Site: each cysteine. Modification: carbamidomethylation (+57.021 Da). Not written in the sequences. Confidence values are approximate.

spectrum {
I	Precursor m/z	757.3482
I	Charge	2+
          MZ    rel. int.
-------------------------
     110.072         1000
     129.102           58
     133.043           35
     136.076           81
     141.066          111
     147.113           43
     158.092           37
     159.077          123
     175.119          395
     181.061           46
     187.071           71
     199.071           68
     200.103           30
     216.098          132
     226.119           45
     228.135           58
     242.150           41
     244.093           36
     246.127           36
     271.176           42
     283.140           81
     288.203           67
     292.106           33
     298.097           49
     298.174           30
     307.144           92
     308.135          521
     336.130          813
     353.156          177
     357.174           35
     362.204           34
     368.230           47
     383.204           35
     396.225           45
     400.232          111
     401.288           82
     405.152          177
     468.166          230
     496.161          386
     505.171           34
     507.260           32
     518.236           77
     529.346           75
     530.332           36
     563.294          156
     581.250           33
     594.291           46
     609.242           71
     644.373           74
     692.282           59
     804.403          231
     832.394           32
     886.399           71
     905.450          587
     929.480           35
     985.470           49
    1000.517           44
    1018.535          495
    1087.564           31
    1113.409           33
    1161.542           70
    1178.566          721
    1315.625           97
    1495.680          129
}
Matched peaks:
| m/z | ion |
|---|---|
| 175.119 | y1 +R |
| 288.203 | y2 +I |
| 401.288 | y3 +I |
| 530.332 | y4 +E |
| 644.373 | y5 +N |
| 804.403 | y6 +C |
| 905.450 | y7 +T |
| 1018.535 | y8 +L |
| 1178.566 | y9 +C |
| 1315.625 | y10 +H |
| 199.071 | b2 +TN(-17.03) |
| 336.130 | b3 +H |
| 496.161 | b4 +C |
| 609.242 | b5 +L |
| 1113.409 | b9 |
| 158.092 | y1-NH3 |
| 271.176 | y2-NH3 |
| 1000.517 | y8-H2O |
| 1161.542 | y9-NH3 |
| 181.061 | b2-H2O |
| 692.282 | b6-H2O |
| 308.135 | a3 |
| 468.166 | a4 |
| 581.250 | a5 |
| 216.098 | internal NE-CO |
| 244.093 | internal NE |
| 298.097 | internal HC |
| 357.174 | internal NEI |
| 505.171 | internal TCNE |
| 110.072 | H immonium |
| 133.043 | C(cam) immonium |
First choice: TN(-17.03)HCLTCNEIIR
Certainty: moderate, 75%
Neutral mass: 1512.682 Da

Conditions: Species listed for the study: Spodoptera frugiperda and Trichoplusia ni. The proteins underwent trypsin digestion. The software merged each recognised isotope cluster into one peak at charge 1.